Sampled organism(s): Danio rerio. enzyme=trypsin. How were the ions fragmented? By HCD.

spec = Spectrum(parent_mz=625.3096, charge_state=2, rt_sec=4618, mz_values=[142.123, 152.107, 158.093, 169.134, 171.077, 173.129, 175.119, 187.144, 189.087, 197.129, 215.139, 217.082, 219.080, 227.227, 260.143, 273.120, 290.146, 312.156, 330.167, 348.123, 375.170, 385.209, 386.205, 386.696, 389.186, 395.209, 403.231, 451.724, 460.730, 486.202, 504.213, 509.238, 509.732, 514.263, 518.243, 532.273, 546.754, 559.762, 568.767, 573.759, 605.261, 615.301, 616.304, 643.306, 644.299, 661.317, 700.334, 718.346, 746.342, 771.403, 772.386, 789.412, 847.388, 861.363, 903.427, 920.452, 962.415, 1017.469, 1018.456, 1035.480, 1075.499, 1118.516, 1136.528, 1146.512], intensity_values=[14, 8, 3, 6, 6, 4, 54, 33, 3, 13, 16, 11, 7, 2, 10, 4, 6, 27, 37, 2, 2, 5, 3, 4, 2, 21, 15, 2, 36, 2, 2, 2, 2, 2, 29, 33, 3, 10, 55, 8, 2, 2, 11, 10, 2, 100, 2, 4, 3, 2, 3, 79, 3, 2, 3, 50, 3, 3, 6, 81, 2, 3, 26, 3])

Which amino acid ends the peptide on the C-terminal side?
The residue is arginine (R).

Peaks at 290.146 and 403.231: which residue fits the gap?
The separation is 113.085, consistent with leucine or isoleucine (L/I) at residue mass 113.084.

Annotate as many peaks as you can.
175.12 → y1
290.15 → y2
403.23 → y3
532.27 → y4
661.32 → y5
789.41 → y6
395.21 → y6++
920.45 → y7
460.73 → y7++
1035.48 → y8
518.24 → y8++
1136.53 → y9
568.77 → y9++
215.14 → b2
330.17 → b3
718.35 → b6
847.39 → b7
1075.50 → b9
158.09 → y1-NH3
273.12 → y2-NH3
386.21 → y3-NH3
514.26 → y4-H2O
643.31 → y5-H2O
771.40 → y6-H2O
772.39 → y6-NH3
386.70 → y6-NH3++
903.43 → y7-NH3
451.72 → y7-H2O++
1017.47 → y8-H2O
1018.46 → y8-NH3
509.24 → y8-H2O++
509.73 → y8-NH3++
1118.52 → y9-H2O
559.76 → y9-H2O++
197.13 → b2-H2O
312.16 → b3-H2O
700.33 → b6-H2O
187.14 → a2
616.30 → prec-H2O++
189.09 → int. TD-CO
217.08 → int. TD
260.14 → int. MK
348.12 → int. TDM
375.17 → int. DMK
389.19 → int. MKE
504.21 → int. DMKE

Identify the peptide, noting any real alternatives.
1. LTDMKEELDR - very strong

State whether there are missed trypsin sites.
The sequence shows 1: after K5.

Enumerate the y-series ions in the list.
y1, y2, y3, y4, y5, y6, y7, y8 and y9.

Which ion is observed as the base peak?
It is y5 at m/z 661.317: the last 5 residues (EELDR), charge 1+.